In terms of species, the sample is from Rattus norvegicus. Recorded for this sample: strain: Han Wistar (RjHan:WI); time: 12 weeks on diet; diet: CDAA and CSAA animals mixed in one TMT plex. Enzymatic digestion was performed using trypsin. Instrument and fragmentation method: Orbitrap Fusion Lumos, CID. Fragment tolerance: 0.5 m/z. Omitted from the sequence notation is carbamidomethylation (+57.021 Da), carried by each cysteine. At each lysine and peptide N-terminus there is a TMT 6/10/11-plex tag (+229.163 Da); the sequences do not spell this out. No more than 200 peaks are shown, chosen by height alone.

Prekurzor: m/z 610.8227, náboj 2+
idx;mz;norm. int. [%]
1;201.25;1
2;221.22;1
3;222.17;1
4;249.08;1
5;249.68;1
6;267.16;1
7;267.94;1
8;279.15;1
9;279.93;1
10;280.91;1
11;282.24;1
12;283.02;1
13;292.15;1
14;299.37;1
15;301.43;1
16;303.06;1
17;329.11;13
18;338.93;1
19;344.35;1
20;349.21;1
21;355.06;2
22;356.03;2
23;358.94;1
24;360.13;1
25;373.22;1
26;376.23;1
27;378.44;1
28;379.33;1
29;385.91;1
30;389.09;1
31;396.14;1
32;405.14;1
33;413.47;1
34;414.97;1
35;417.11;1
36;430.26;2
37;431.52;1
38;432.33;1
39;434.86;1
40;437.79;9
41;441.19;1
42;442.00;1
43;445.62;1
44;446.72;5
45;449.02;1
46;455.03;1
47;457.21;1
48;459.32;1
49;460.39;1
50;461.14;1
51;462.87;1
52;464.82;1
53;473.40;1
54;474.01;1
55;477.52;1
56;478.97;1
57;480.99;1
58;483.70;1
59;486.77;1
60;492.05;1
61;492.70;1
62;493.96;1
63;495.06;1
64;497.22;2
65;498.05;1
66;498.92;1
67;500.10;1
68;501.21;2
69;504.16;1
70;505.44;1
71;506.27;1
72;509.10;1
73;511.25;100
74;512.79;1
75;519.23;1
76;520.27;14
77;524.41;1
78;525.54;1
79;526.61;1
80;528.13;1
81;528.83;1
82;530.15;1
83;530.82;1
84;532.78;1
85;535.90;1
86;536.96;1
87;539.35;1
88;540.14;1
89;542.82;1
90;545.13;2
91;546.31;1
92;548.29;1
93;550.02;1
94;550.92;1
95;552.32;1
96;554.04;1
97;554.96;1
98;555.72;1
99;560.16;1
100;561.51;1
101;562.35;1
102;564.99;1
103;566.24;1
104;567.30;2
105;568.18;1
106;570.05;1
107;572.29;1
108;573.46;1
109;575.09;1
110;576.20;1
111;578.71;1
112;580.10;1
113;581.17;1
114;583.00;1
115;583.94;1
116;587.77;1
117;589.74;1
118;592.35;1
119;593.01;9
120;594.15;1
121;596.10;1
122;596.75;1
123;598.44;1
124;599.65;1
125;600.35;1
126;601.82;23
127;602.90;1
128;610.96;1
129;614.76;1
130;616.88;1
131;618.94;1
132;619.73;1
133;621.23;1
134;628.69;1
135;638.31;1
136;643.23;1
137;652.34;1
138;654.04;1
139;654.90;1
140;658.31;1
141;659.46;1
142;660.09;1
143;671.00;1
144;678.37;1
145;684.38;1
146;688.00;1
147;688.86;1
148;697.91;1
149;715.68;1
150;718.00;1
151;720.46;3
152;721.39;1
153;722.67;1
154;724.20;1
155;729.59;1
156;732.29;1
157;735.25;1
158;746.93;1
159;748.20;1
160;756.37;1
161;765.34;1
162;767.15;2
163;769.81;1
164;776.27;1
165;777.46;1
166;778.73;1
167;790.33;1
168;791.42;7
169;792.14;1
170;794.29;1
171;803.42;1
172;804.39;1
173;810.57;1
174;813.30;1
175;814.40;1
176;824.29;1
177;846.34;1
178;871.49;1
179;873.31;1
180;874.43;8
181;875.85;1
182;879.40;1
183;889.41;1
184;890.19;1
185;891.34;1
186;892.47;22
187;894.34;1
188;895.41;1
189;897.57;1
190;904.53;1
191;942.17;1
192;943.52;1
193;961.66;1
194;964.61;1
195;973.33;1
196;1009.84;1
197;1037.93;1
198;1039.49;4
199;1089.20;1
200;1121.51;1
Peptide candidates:
1) VYEVATFY (very strong)
Calculated mass: 1219.6328 Da
Error: -1.6 ppm
Bonds covered: 3 of 7
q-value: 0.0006
Source protein: NADH dehydrogenase [ubiquinone] flavoprotein 2, mitochondrial (Ndufv2, P19234)
Protein positions: 111-118
Measured neutral mass: 1219.631 Da
Specificity: one end was not made by the enzyme
Residues whose order the peaks leave open: V1-V4, T6-F7
Peak assignments: 430.26 -> y3 +TFY, 720.46 -> b4, 791.42 -> b5 +A, 1039.49 -> b7 +TF, 329.11 -> y2 or b1, 874.43 -> b6-H2O or y7-H2O, 892.47 -> y7 or b6, 601.82 -> prec-H2O 2+, 721.39 -> b4 13C